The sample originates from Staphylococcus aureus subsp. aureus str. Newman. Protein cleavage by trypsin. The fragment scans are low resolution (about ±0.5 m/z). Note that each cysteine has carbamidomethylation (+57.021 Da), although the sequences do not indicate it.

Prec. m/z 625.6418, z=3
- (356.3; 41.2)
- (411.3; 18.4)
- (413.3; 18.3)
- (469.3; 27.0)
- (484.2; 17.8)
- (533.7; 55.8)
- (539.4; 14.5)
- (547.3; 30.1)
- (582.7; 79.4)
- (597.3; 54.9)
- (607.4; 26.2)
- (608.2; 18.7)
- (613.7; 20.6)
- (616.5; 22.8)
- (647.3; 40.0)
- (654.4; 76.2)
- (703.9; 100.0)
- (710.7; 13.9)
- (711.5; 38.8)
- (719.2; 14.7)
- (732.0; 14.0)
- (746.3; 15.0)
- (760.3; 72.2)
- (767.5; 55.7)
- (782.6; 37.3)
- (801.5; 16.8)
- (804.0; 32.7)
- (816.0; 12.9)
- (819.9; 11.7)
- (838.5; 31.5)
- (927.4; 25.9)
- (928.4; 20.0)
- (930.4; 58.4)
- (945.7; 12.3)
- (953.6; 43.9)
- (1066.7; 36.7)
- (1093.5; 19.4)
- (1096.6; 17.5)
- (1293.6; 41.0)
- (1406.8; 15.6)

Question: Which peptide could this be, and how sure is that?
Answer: TPTDSGLEEYAEILSNK(+8) [very strong]

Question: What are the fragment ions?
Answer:
b13 2+: 703.9
b11 2+ or y5: 582.7
b7-H2O: 654.4
b14 2+: 760.3
b9: 930.4
y3: 356.3
b12: 1293.6
b12 2+: 647.3
y6: 711.5
y7: 782.6
b15 2+: 804.0
b10 2+: 547.3
y4: 469.3
b10: 1093.5
b5-H2O: 484.2
b8: 801.5
b13: 1406.8
y8: 945.7

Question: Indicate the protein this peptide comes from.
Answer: Uncharacterized protein (NWMN_1324, A0A0H3KGE4), residues 72 to 88.

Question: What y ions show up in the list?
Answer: y3, y4, y6, y7 and y8.

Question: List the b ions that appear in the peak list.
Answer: b8, b9, b10, b12, b13, b14 and b15.